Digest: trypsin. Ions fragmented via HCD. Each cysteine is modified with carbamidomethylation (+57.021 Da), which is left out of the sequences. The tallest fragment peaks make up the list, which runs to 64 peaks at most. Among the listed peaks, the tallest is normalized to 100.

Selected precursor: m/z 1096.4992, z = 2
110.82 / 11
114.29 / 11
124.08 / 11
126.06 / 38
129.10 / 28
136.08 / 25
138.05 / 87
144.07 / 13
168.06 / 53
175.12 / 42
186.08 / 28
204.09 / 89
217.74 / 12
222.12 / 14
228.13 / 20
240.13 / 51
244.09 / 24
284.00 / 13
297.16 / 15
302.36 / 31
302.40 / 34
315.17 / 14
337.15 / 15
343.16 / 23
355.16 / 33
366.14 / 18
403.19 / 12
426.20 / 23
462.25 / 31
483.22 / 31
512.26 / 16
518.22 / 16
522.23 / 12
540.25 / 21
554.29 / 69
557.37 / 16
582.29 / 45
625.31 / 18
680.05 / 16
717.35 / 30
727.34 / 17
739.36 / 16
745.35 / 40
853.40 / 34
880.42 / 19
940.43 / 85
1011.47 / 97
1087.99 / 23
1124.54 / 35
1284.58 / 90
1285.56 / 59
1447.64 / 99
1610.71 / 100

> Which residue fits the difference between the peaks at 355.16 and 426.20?
Gap: 71.04 | Match: alanine (A) | Residue mass: 71.04

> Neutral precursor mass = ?
Using (m/z − 1.00728) × 2, the mass is 2190.984 Da.

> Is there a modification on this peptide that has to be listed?
Yes. Modification(s): cyclisation to pyroglutamate on the N-terminus.

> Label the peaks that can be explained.
y1 +R at 175.12, y4 +GMV at 462.25, y5 +Y at 625.31, y6 +N at 739.36, y7 +N at 853.40, y8 +S at 940.43, y9 +A at 1011.47, y10 +L at 1124.54, y11 +C at 1284.58, y12 +Y at 1447.64, y13 +Y at 1610.71, b2 +[-17.0265]-QK at 240.13, b3 +D at 355.16, b4 +A at 426.20, b5 +G at 483.22, b6 +V at 582.29, b7 +Y at 745.35, b2-H2O at 222.12, b3-H2O at 337.15, a6 at 554.29, a7 at 717.35, prec-NH3²⁺ at 1087.99, int(AGV) at 228.13, int(DAG) at 244.09, int(KDA) at 315.17, int(DAGV) at 343.16, imm Y at 136.08

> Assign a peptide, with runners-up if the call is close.
[-17.0265]-QKDAGVYYCLASNNYGMVR 0.99

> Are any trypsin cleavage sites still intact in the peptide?
The number of missed sites is 1: after K2.

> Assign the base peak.
Peak m/z 1610.71 -> y13: the last 13 residues (YYCLASNNYGMVR), charge 1+.